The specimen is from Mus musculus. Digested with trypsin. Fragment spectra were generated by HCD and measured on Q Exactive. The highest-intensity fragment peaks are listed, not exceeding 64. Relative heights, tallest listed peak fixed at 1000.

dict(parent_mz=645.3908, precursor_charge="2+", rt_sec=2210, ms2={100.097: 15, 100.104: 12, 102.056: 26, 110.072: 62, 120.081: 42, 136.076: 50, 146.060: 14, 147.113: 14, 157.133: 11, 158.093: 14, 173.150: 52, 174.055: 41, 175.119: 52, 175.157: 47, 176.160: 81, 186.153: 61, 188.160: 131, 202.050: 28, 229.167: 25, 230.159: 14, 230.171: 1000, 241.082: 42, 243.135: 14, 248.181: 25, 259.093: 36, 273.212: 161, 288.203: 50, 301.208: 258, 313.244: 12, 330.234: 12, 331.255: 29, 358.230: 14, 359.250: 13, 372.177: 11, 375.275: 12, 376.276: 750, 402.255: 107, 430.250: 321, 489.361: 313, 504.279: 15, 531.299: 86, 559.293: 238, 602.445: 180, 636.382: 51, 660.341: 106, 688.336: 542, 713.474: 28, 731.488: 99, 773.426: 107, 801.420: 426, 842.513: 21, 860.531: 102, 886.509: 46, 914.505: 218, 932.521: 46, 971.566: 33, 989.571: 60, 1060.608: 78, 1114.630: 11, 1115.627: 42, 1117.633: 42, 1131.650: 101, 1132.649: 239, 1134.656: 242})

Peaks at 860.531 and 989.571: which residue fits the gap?
The peaks are 129.040 apart, matching glutamate (E) with residue mass 129.043.

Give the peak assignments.
y1 +K[TMT6plex] = 376.276; y2 +I = 489.361; y3 +L = 602.445; y4 +E = 731.488; y5 +E = 860.531; y6 +E = 989.571; b1 +[TMT6plex]-A = 301.208; b2 +E = 430.250; b3 +E = 559.293; b4 +E = 688.336; b5 +L = 801.420; b6 +I = 914.505; y1-NH3 = 359.250; y4-H2O = 713.474; y5-H2O = 842.513; y6-H2O = 971.566; a1 = 273.212; a2 = 402.255; a3 = 531.299; a4 = 660.341; a5 = 773.426; a6 = 886.509; prec-H2O++ = 636.382; int(EE-H2O) = 241.082; int(EL) = 243.135; int(EE) = 259.093; int(EEL) = 372.177; imm E = 102.056; cleaved tag = 230.171

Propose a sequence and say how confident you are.
[TMT6plex]-AEEELIK[TMT6plex]
Confidence: 0.99